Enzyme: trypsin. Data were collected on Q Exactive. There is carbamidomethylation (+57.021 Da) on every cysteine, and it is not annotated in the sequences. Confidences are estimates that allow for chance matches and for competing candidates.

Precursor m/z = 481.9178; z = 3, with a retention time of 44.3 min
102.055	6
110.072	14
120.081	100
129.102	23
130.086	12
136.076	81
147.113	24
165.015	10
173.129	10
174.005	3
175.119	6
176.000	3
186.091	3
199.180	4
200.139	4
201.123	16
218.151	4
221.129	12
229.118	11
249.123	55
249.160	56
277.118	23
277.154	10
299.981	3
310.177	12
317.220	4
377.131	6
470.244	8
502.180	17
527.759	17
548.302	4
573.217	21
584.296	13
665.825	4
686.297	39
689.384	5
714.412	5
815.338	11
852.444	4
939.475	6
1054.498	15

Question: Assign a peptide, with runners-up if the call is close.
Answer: LYIDSYEKDVAK, probability 0.99

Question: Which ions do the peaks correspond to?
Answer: imm E at 102.055, y_1-H2O at 129.102, y_1-NH3 at 130.086, imm Y at 136.076, y_1 at 147.113, y_2-H2O at 200.139, y_2-NH3 at 201.123, y_2 at 218.151, int ID at 229.118, a_2 at 249.160, b_2 at 277.154, y_3 at 317.220, y_8++ at 470.244, y_9++ at 527.759, y_10++ at 584.296, y_11++ at 665.825, y_6 at 689.384, y_7 at 852.444, y_8 at 939.475, y_9 at 1054.498